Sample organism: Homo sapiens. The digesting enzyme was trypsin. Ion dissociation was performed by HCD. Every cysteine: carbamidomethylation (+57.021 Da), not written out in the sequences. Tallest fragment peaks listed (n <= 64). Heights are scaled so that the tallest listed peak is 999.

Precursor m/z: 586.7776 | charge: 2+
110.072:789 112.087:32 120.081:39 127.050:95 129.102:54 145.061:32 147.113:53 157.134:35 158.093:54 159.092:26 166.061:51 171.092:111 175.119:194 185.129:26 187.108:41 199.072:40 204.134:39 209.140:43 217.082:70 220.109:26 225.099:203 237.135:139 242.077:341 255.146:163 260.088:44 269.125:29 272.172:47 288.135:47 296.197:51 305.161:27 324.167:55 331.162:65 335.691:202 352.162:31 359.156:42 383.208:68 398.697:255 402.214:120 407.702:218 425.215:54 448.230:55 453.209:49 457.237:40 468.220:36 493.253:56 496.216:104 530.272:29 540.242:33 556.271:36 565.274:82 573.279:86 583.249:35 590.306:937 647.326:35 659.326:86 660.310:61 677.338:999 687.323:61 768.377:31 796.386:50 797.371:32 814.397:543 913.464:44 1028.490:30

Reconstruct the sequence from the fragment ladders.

The precursor sits at m/z 586.7776 with charge 2+, so the neutral mass is 1171.541 Da.

The y ions, taken from the C-terminus, build up from water plus a proton (19.018):
y1 175.119: +156.101 = R
y? 493.253: +318.134 = residues not identified by this step
y? 590.306: +97.053 = P
y? 677.338: +87.032 = S
y? 814.397: +137.059 = H
y? 913.464: +99.067 = V
y? 1028.490: +115.026 = D
Subtracting the last y ion from MH+: 144.06 = a gap that could be G + S

b series read N-terminus first; origin at a proton (1.007):
b? 145.061: +144.054 = a gap that could be G + S
b? 260.088: +115.027 = D
b? 359.156: +99.068 = V
b? 496.216: +137.060 = H
b? 583.249: +87.033 = S

Result: [144.054 Da]DVHSP[318.134 Da]R, incomplete where a mass is shown.

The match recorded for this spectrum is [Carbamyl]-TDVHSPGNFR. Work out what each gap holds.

Gap 144.054 -> [Carbamyl]-T (144.053)
Gap 318.134 -> GNF (318.133)
The whole peptide comes to 1171.537 Da, against 1171.541 measured.

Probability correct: 99%
Fragment matches: 175.119 [y1] | 493.253 [y4] | 590.306 [y5] | 677.338 [y6] | 814.397 [y7] | 407.702 [y7(2+)] | 913.464 [y8] | 457.237 [y8(2+)] | 1028.490 [y9] | 145.061 [b1] | 260.088 [b2] | 359.156 [b3] | 496.216 [b4] | 583.249 [b5] | 158.093 [y1-NH3] | 305.161 [y2-NH3] | 573.279 [y5-NH3] | 659.326 [y6-H2O] | 660.310 [y6-NH3] | 796.386 [y7-H2O] | 797.371 [y7-NH3] | 398.697 [y7-H2O(2+)] | 448.230 [y8-H2O(2+)] | 242.077 [b2-H2O] | 331.162 [a3] | 468.220 [a4] | 209.140 [int(VH-CO)] | 225.099 [int(HS)] | 237.135 [int(VH)] | 269.125 [int(PGN)] | 324.167 [int(VHS)] | 352.162 [int(DVH)] | 110.072 [imm(H)] | 112.087 [imm(R-NH3)] | 120.081 [imm(F)]